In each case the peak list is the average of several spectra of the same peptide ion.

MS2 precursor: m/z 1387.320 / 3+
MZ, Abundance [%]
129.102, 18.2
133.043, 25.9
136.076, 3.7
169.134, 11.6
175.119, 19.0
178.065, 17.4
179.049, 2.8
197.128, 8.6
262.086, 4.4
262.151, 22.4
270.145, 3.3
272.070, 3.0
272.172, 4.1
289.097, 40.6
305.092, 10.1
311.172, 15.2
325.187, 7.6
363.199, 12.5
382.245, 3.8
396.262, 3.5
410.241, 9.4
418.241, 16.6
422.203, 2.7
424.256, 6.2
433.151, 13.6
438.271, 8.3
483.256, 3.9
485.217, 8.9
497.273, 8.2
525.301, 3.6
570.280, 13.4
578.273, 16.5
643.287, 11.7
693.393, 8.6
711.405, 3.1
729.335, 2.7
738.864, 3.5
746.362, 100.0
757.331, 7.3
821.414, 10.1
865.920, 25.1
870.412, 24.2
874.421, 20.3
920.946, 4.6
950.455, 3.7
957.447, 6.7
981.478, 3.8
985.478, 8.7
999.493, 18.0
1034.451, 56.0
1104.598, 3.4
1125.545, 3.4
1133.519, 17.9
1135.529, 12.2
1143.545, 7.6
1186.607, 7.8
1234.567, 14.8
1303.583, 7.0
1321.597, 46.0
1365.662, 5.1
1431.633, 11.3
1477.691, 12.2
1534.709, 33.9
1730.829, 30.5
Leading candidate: SGC(+57.02)QPLGGISSVC(+57.02)QPVGGISTVC(+57.02)QPVGGVSTVC(+57.02)QPAC(+57.02)GVSR (very high)
Mods: carbamidomethylation on C3, carbamidomethylation on C13, carbamidomethylation on C23, carbamidomethylation on C33 and carbamidomethylation on C37
Protein: Keratin-associated protein 11-1 (KRTAP11-1, Q8IUC1)
Position in protein: 109-149
Organism: Homo sapiens
Matched peaks: 175.119 = y1; 262.151 = y2; 418.241 = y4; 578.273 = y5; 746.362 = y7; 874.421 = y8; 1034.451 = y9; 1133.519 = y10; 1234.567 = y11; 1321.597 = y12; 1477.691 = y14; 1534.709 = y15; 1730.829 = y17; 865.920 = y17^2+; 305.092 = b3; 433.151 = b4; 643.287 = b6; 757.331 = b8; 870.412 = b9; 957.447 = b10; 1143.545 = b12; 1303.583 = b13; 1431.633 = b14; 729.335 = y7-NH3; 920.946 = y18-H2O^2+; 1125.545 = b12-H2O; 169.134 = internal PV-CO; 197.128 = internal PV; 289.097 = internal C(+57.02)Q; 311.172 = internal PVGG; 325.187 = internal QPV; 410.241 = internal PVGGV; 424.256 = internal PVGGI; 438.271 = internal PLGGI; 485.217 = internal VC(+57.02)QP; 497.273 = internal PVGGVS; 525.301 = internal PLGGIS; 133.043 = Imm-C(cam)

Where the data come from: Source species: Homo sapiens. Fragmentation mode: HCD.